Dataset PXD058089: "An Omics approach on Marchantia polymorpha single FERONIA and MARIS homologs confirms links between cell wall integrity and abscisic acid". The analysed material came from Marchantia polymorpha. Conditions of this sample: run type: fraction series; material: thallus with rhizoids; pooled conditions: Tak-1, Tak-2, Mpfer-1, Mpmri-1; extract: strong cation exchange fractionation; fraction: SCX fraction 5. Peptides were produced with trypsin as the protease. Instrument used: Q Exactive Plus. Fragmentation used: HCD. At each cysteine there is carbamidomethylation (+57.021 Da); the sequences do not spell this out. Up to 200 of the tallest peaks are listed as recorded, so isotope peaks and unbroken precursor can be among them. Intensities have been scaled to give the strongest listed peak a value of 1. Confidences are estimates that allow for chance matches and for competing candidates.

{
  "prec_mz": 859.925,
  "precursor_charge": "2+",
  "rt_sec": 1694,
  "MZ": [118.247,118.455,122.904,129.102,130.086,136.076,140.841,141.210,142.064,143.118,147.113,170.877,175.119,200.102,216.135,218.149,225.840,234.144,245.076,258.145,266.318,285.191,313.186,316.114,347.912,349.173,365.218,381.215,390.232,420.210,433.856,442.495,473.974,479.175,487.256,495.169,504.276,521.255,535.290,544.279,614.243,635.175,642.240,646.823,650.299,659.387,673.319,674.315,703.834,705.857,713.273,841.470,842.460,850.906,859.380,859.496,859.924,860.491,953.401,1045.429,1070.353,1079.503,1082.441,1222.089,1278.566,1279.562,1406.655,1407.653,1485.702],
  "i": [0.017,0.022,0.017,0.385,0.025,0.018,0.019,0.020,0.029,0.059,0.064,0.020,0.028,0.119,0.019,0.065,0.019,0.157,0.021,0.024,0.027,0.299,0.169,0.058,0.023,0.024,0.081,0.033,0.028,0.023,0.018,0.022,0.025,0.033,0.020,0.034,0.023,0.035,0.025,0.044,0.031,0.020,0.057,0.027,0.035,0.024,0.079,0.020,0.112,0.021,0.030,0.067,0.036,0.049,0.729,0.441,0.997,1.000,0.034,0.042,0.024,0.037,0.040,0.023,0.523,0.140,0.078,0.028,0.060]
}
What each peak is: y1 147.113, y2 234.144, y3 349.173, y4 420.210, y5 521.255, y6 650.299, y9 953.401, y10 1082.441, y12 1278.566, y13 1406.655, y13++ 703.834, b3 200.102, b4 313.186, b15 1485.702, y1-H2O 129.102, y1-NH3 130.086, y2-H2O 216.135, a4 285.191, prec++ 859.924, y12 isotope 1279.562, y13 isotope 1407.653
Best candidate: AAGIKPVESSEETADSK
Est. probability: 99%
Molecular formula: C71H119N19O30 | Calculated mass: 1717.8370 Da | Matched intensity: 48% | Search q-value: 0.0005 | From protein: Mechanosensitive ion channel protein (AXG93_4360s1230, A0A176W1G9) | Taxon: Marchantia polymorpha | Measured neutral mass: 1717.835 Da | Order not fixed by the main ion series: A1-G3, P6-V7, S9-E11